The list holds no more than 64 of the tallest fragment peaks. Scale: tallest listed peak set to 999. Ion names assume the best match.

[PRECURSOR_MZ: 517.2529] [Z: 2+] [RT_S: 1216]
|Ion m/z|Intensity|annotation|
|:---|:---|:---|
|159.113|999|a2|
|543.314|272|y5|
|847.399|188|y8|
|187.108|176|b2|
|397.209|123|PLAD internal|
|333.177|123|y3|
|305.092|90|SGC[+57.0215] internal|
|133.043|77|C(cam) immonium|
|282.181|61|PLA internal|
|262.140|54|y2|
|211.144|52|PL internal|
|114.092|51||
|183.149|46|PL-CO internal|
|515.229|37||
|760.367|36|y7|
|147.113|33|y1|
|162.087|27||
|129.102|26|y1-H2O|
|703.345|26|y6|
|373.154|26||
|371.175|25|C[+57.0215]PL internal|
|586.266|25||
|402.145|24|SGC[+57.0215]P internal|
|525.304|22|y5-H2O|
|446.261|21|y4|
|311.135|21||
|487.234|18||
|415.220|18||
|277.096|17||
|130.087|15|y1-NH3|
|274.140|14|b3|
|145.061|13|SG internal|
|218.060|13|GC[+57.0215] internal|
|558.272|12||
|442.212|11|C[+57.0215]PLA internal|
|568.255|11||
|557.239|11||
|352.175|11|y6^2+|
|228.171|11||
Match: SVSGC[+57.0215]PLADK 99%
Modified residues: carbamidomethylation on C5
Calculated monoisotopic mass: 1032.4910 Da
Error: +0.2 ppm
Matched intensity: 90%
Neutral mass: 1032.491 Da

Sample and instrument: Sample details: run type: standard. Dissociation method: HCD. These are synthetic peptides, not a digest.